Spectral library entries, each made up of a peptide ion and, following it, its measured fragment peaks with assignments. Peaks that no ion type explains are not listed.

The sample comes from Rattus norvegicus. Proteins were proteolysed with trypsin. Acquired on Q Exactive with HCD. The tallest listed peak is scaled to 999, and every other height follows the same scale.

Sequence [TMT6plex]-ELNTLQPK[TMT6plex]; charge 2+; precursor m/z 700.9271
230.170 (746) <whole tag>
329.181 (57) <int(LNT)>
331.217 (208) <a1>
359.212 (389) <b1>
376.275 (222) <y1>
444.303 (61) <a2>
472.296 (200) <b2>
473.328 (999) <y2>
583.376 (85) <y3-H2O>
584.359 (159) <y3-NH3>
586.337 (276) <b3>
601.384 (65) <y3>
659.393 (63) <a4>
687.388 (344) <b4>
691.923 (55) <precursor-H2O²⁺>
772.472 (90) <a5>
800.468 (362) <b5>
815.521 (94) <y5>
900.531 (85) <a6>
928.528 (400) <b6>
1042.638 (66) <y7>
How sure: 0.99